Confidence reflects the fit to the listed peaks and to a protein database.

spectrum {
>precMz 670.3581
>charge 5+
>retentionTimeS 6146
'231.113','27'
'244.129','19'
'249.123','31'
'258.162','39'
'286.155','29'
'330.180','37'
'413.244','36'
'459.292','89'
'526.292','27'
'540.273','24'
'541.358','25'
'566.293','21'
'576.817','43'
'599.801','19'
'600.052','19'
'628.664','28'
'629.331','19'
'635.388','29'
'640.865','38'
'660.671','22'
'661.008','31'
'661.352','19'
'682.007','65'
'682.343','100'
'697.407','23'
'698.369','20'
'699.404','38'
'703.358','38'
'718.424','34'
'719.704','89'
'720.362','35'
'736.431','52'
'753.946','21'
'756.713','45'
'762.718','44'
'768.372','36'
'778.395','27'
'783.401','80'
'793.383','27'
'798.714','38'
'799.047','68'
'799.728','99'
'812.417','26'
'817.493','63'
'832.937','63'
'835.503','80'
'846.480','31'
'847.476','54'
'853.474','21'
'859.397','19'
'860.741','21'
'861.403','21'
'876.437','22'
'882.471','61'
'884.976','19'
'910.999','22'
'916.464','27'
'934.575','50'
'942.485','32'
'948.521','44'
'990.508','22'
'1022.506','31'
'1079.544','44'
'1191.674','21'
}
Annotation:
541.358 → y4
413.244 → y6++
526.292 → y8++
576.817 → y9++
640.865 → y10++
697.407 → y11++
753.946 → y12++
884.976 → y14++
942.485 → y15++
628.664 → y15+++
1022.506 → y16++
682.007 → y16+++
719.704 → y17+++
762.718 → y18+++
635.388 → b6
736.431 → b7
835.503 → b8
934.575 → b9
1191.674 → b11
990.508 → y16-CH4SO++
718.424 → b7-H2O
817.493 → b8-H2O
682.343 → y16+++ 13C
Shortlist: {"VTLAHLTVVQELC[Carbamidomethyl]DM[Oxidation]DLLKTPEHFPIRR": "firm, 99%"}
Molecular formula: C148H243N41O43S2
Calculated monoisotopic mass: 3346.7530 Da
Matched intensity: 40%
Bond coverage: 16 of 27
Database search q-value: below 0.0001
Order not shown by the fragments: V1-L6, M15-D16, P21-E22, H23-F24, P25-R28

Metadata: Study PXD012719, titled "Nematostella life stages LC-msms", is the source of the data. Origin (species): Nematostella vectensis. The peptides result from digestion with trypsin. The spectra come from Q Exactive, and fragmentation was by HCD.